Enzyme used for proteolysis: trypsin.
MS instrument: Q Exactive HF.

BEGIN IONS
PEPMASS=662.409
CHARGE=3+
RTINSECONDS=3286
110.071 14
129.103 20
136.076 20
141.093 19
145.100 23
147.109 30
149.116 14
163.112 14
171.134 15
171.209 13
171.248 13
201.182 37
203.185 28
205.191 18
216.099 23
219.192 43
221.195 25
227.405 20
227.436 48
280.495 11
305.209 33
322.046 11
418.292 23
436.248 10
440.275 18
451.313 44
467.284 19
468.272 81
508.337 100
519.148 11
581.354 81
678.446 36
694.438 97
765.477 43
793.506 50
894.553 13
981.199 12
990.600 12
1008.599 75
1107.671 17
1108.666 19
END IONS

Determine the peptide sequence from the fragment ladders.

The precursor at m/z 662.409 with charge 3+ has a neutral mass of 1984.205 Da.

y series, read from the C-terminus, beginning at water plus a proton (19.018):
y1 451.313: +432.295 = K(+304.21)
y2 508.337: +57.024 = G
y4 678.446: +170.109 = a gap that could be A + V, or G + L/I
y5 765.477: +87.031 = S
The last y ion falls 1219.74 short of MH+, which corresponds to an unassigned stretch

From a start of one proton (1.007), the b ions read from the N-terminal end:
b1 468.272: +467.265 = Y with the terminal +304.21
b2 581.354: +113.082 = L/I
b3 694.438: +113.084 = L/I
b4 793.506: +99.068 = V
b5 894.553: +101.047 = T
b? 1008.599: +114.046 = tentatively N, or G + G
b? 1107.671: +99.072 = V

Between the cleavages of b 1107.671 and y 765.477, by the precursor mass: 113.07 = L/I

Result: [iTRAQ8plex]-YLLVT[114.046]VLS[170.109]GK[iTRAQ8plex], incomplete where a mass is shown. L stands for leucine or isoleucine, which have the same mass.

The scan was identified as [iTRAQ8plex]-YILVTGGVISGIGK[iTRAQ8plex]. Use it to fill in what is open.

114.046 Da is GG, whose residues add up to 114.043.
170.109 Da is GI, whose residues add up to 170.106.
Its calculated mass is 1984.218 Da, and the precursor gives 1984.205.

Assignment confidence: 0.99
Peak assignments: imm(Y) (136.076), whole tag (305.209), a1 (440.275), y1 (451.313), b1 (468.272), y2 (508.337), b2 (581.354), y4 (678.446), b3 (694.438), y5 (765.477), b4 (793.506), b5 (894.553), b7-H2O (990.600), b7 (1008.599), b8 (1107.671), b8 isotope (1108.666)